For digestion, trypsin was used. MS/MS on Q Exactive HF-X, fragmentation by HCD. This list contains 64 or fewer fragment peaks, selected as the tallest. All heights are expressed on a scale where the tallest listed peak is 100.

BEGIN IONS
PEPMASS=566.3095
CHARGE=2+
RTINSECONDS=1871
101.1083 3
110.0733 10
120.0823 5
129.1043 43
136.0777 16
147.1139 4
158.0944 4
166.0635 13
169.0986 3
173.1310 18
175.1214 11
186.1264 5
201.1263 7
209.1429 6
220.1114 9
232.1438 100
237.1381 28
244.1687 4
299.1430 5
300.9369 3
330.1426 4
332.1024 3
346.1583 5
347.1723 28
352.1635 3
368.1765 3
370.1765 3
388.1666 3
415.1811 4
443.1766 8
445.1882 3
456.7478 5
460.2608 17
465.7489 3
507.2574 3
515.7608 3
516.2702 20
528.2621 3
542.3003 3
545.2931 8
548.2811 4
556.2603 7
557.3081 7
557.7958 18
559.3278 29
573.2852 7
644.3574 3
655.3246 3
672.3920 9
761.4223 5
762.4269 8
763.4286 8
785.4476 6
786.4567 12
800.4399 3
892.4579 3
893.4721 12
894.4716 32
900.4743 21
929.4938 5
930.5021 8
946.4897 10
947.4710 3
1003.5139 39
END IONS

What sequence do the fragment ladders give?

From precursor m/z 566.3095 and charge 2+, the neutral mass comes to 1130.604 Da.

y series from the C-terminal end, starting value H2O + H+ (19.018):
y1 175.1214: +156.1036 = R
y2 232.1438: +57.0224 = G
y3 347.1723: +115.0285 = maybe D
y4 460.2608: +113.0885 = L/I
y5 559.3278: +99.0670 = V
y7 786.4567: +227.1289 = tentatively A + R, or L/I + N, or Q + V, order unknown
y8 946.4897: +160.0330 = C(+57.02)
y9 1003.5139: +57.0242 = G
Last y ion to whole peptide (MH+): 128.10 = K

b series, read from the N-terminus, starting from a proton (1.007):
b2 186.1264: +185.1191 = tentatively G + K, order unknown
b3 346.1583: +160.0319 = C(+57.02)
b5 573.2852: +227.1269 = tentatively A + R, or L/I + N, or Q + V, order unknown
b7 785.4476: +212.1624 = tentatively L/I + V, order unknown
b8 900.4743: +115.0267 = maybe D
Going from the last b ion to the whole peptide (MH+ minus water): 213.13 = tentatively G + R, or N + V, order unknown

Together the steps give KGC[Carbamidomethyl][gap 227.1269]VL[gap 115.0267]GR, with each open stretch written as its mass. I and L are not distinguished.

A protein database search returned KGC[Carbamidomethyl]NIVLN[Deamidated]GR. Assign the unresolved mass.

NI weighs 227.127, for the gap of 227.1269.
N[Deamidated] weighs 115.027, for the gap of 115.0267.
Peptide mass: 1130.587 Da (calculated).

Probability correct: 99%
Assigned peaks:
232.1438 y2
1003.5139 y9
559.3278 y5
347.1723 y3
900.4743 b8
557.7958 parent-NH3(2+)
460.2608 y4
786.4567 y7
175.1214 y1
946.4897 y8
443.1766 b4-NH3
545.2931 a5
556.2603 b5-NH3
573.2852 b5
557.3081 parent-H2O(2+)
785.4476 b7
186.1264 b2
346.1583 b3
330.1426 y3-NH3
158.0944 y1-NH3
542.3003 y5-NH3
101.1083 a1
169.0986 b2-NH3